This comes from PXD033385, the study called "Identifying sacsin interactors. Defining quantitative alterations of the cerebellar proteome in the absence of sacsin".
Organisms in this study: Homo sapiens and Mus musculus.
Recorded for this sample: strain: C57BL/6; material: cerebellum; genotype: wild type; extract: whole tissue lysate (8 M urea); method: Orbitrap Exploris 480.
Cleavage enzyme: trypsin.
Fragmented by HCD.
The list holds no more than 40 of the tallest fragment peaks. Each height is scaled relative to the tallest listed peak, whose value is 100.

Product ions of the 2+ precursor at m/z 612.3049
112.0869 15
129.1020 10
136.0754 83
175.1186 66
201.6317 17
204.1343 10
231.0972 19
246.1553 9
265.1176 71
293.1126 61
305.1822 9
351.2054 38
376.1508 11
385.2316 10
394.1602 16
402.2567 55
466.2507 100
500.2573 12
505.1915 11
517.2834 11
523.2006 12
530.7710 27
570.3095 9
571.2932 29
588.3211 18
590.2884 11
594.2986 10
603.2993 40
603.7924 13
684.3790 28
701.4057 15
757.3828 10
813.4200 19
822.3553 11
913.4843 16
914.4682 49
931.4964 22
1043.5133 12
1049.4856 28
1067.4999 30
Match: YETELADARR [high]
PTMs: none | Molecular formula: C51H82N16O19 | Monoisotopic mass: 1222.5942 Da | Intensity explained: 89% | Bonds covered: 8 of 9 | Residues whose order the peaks leave open: A8-R9
Peak labels:
112.0869 15 immonium R-NH3
129.1020 10 ?
136.0754 83 immonium Y
175.1186 66 y1
201.6317 17 ?
204.1343 10 ?
231.0972 19 internal ET
246.1553 9 ?
265.1176 71 a2
293.1126 61 b2
305.1822 9 ?
351.2054 38 y6^2+
376.1508 11 b3-H2O
385.2316 10 y3-NH3
394.1602 16 b3
402.2567 55 y3
466.2507 100 y8^2+
500.2573 12 y4-NH3
505.1915 11 b4-H2O
517.2834 11 y4
523.2006 12 b4
530.7710 27 y9^2+
570.3095 9 y5-H2O
571.2932 29 y5-NH3
588.3211 18 y5
590.2884 11 ?
594.2986 10 ?
603.2993 40 precursor-H2O^2+
603.7924 13 precursor-NH3^2+
684.3790 28 y6-NH3
701.4057 15 y6
757.3828 10 ?
813.4200 19 y7-NH3
822.3553 11 b7
913.4843 16 y8-H2O
914.4682 49 y8-NH3
931.4964 22 y8
1043.5133 12 y9-NH3
1049.4856 28 b9
1067.4999 30 ?